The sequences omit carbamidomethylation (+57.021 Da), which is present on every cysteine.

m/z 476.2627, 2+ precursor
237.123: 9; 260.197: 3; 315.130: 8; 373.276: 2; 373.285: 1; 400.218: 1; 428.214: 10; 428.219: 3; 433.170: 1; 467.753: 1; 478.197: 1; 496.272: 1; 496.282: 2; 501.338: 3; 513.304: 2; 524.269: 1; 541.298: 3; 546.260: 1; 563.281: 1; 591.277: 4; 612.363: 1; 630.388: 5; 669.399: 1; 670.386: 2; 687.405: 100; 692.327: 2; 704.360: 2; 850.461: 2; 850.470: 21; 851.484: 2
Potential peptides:
1. TYGEQLLK [confident]
PTMs: none; Molecular formula: C43H70N10O14; Precursor mass error: +3.7 ppm; Matched intensity: 86%; Source protein: Internal (Core) protein (A0A6M4B765); Residues: 793-800; Neutral mass: 950.511 Da; Order not shown by the fragments: L7-K8
Explained peaks: 237.123 = a2; 260.197 = y2; 315.130 = internal-GEQ; 373.285 = y3; 428.214 = internal-GEQL; 433.170 = b4-H2O; 467.753 = precursor-NH3++; 478.197 = internal-YGEQ; 501.338 = y4; 612.363 = y5-H2O; 630.388 = y5; 669.399 = y6-H2O; 670.386 = y6-NH3; 687.405 = y6; 692.327 = b6; 850.470 = y7

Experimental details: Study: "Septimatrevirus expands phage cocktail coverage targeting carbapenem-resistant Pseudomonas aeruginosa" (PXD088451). The digestion used trypsin. Instrument | timsTOF HT.